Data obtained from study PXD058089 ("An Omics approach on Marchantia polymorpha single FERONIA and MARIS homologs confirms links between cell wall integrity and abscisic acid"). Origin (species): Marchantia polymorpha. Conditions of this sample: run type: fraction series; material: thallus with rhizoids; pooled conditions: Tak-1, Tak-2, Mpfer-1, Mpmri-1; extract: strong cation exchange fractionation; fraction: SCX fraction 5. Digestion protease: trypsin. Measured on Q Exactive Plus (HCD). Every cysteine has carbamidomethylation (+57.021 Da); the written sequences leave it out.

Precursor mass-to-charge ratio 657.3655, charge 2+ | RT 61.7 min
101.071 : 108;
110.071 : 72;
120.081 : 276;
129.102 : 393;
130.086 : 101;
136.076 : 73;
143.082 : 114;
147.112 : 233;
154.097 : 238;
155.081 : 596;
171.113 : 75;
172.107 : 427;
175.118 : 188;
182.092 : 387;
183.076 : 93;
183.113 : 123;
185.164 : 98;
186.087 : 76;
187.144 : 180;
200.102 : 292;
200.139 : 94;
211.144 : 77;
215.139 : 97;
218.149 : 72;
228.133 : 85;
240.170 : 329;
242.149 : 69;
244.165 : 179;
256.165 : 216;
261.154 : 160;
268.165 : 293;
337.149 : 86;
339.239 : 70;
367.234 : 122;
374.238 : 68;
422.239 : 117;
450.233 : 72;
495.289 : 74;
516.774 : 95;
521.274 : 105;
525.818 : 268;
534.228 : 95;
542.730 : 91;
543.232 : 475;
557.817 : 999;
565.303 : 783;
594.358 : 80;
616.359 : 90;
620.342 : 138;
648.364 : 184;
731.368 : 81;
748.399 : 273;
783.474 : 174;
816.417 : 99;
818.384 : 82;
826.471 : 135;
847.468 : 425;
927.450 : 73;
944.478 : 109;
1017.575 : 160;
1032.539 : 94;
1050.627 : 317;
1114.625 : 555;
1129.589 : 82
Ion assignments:
147.112 → y(1)
261.154 → y(2)
374.238 → y(3)
521.274 → y(4)
620.342 → y(5)
748.399 → y(6)
847.468 → y(7)
1017.575 → y(9)
1114.625 → y(10)
557.817 → y(10)++
200.102 → b(2)
129.102 → y(1)-H2O
130.086 → y(1)-NH3
731.368 → y(6)-NH3
783.474 → y(7)-CH4SO
1050.627 → y(10)-CH4SO
525.818 → y(10)-CH4SO++
182.092 → b(2)-H2O
183.076 → b(2)-NH3
337.149 → b(4)-NH3
450.233 → b(5)-NH3
101.071 → a(1)
172.107 → a(2)
648.364 → parent-H2O++
268.165 → int(PGI)
367.234 → int(PGIV)
495.289 → int(PGIVQ)
594.358 → int(PGIVQV)
Proposed peptide: QAPGIVQVM[Oxidation]LNK (99%)
PTMs: oxidation on M9 | Calculated monoisotopic mass: 1312.7173 Da | Precursor error: -0.7 ppm | Bonds covered: 9 of 11 | Neutral mass: 1312.716 Da | Residues whose order the peaks leave open: Q1-A2, G4-I5